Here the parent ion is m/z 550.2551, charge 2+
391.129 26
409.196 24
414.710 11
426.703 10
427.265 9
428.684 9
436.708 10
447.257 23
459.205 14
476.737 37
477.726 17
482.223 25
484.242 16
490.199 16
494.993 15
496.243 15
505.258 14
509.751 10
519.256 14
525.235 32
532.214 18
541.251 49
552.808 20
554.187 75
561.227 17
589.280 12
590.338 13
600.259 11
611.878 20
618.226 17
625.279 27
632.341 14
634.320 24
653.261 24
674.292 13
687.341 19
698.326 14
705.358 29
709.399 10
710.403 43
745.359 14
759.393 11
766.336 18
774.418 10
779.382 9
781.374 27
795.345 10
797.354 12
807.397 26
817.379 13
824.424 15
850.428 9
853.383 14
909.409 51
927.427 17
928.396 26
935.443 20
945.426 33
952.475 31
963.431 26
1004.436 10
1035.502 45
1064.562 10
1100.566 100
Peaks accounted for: 447.257 (y4), 709.399 (y6 +YV), 824.424 (y7 +D), 952.475 (y8 +Q), 476.737 (y8(2+)), 391.129 (b3 +M[Oxidation]QD), 554.187 (b4 +Y), 653.261 (b5 +V), 909.409 (b7 +KQ), 807.397 (y7-NH3), 935.443 (y8-NH3), 963.431 (b8-NH3), 482.223 (b8-NH3(2+)), 541.251 (precursor-H2O(2+)), 427.265 (int(VKQA))
Best match: M[Oxidation]QDYVKQAT (0.99)
Modified residues: oxidation on M1 | Calculated mass: 1098.5016 Da | Cleavages seen: 6 of 8 | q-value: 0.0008 | Measured neutral mass: 1098.496 Da | Specificity: one end was not made by the enzyme | Residues the ladder does not order: K6-Q7, A8-T9

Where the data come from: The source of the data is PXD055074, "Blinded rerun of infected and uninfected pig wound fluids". This one is from Sus scrofa domesticus. Conditions of this sample: material: wound fluid from dressing; time: 24 hours post infection (day 1); extract: endogenous peptides (30 kDa filtrate). The proteins were cleaved with trypsin. Run on timsTOF HT.